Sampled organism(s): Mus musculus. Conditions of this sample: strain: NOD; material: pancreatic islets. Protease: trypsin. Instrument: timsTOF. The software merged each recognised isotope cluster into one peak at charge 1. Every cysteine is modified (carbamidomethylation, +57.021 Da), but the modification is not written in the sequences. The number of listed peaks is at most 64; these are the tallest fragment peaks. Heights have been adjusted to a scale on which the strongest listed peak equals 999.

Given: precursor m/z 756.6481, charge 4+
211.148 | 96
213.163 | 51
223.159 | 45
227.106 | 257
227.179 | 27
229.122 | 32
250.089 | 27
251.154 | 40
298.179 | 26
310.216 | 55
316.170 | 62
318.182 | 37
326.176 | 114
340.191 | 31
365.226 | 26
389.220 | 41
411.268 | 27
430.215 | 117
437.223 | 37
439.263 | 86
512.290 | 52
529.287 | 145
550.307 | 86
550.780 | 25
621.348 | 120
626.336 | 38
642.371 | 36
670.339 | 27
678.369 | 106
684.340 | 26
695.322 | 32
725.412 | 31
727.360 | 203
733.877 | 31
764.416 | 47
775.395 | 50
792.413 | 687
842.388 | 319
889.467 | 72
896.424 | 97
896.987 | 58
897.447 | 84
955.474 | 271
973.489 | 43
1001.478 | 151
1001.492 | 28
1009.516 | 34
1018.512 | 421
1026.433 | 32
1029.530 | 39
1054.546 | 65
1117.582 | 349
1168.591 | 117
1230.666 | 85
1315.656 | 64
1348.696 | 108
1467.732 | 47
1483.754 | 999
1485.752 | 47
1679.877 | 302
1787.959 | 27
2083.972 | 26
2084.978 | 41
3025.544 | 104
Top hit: HIADLAGNPEVILPVPAFNVIN(+0.98)GGSHAGNK selected as M+1 (fairly confident, 90%)
Modified residues: deamidation on N22
Chemical formula: C135H212N38O41
Calculated mass: 3021.5672 Da
Matched intensity: 85%
Backbone bonds with an ion: 21 of 29
Precursor neutral mass: 3022.563 Da (M+1 peak)
Order taken from the database: H1-I2, A3-D4, P14-V15, P16-A17, G24-H26, G28-K30
Ion assignments:
* 211.148 = int. LP
* 213.163 = int. VI
* 223.159 = a2
* 227.106 = int. PE
* 227.179 = int. IL
* 229.122 = int. DL
* 251.154 = b2
* 310.216 = int. LPV
* 316.170 = int. PAF
* 318.182 = y3
* 326.176 = int. PEV
* 365.226 = int. PVPA
* 389.220 = y4
* 430.215 = int. PAFN
* 437.223 = b4
* 439.263 = int. PEVI
* 512.290 = int. PVPAF
* 529.287 = int. PAFNV
* 550.307 = b5
* 550.780 = b11-NH3²⁺
* 621.348 = b6
* 626.336 = int. PVPAFN
* 642.371 = int. PAFNVI
* 670.339 = y7
* 678.369 = b7
* 727.360 = y8
* 764.416 = a8
* 792.413 = b8
* 842.388 = y9
* 889.467 = b9
* 896.987 = y18²⁺
* 955.474 = y10
* 1001.478 = b10-NH3
* 1018.512 = b10
* 1054.546 = y11
* 1117.582 = b11
* 1168.591 = y12
* 1230.666 = b12
* 1315.656 = y13
* 1483.754 = y15
* 1679.877 = y17